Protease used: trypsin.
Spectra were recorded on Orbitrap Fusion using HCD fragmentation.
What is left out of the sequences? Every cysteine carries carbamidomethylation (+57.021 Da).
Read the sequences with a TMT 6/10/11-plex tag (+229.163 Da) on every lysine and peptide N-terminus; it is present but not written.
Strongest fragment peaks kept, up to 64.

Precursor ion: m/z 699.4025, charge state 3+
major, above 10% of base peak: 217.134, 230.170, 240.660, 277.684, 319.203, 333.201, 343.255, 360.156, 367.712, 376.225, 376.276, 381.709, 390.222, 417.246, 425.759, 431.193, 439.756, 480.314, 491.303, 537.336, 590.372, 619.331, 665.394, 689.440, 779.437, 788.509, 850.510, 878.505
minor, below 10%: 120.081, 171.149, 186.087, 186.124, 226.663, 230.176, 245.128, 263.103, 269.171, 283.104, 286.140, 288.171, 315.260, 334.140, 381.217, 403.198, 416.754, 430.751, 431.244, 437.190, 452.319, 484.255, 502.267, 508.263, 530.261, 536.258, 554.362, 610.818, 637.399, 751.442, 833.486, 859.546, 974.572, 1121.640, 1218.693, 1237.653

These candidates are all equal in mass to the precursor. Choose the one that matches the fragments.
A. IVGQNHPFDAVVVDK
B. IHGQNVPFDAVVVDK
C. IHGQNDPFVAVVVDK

The answer is B. The number of matched b and y ions is 14 for A, 22 for B and 17 for C.

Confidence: 0.99
Annotated peaks:
120.081  immonium F
186.087  int. GQ
217.134  int. PF-CO
230.170  tag ion
240.660  b2++
245.128  int. PF
263.103  int. FD
269.171  b3++
286.140  int. DAV
315.260  a1
333.201  b4++
334.140  int. FDA
343.255  b1
360.156  int. PFD
376.276  y1
381.217  b5-H2O++
381.709  b5-NH3++
390.222  b5++
430.751  b6-H2O++
431.193  int. PFDA
431.244  b6-NH3++
437.190  int. HGQN
439.756  b6++
452.319  a2
480.314  b2
491.303  y2
530.261  int. PFDAV
537.336  b3
590.372  y3
610.818  b9-NH3++
619.331  b9++
637.399  a4
665.394  b4
689.440  y4
751.442  a5
779.437  b5
788.509  y5
850.510  a6
859.546  y6
878.505  b6
974.572  y7
1121.640  y8
1218.693  y9
1237.653  b9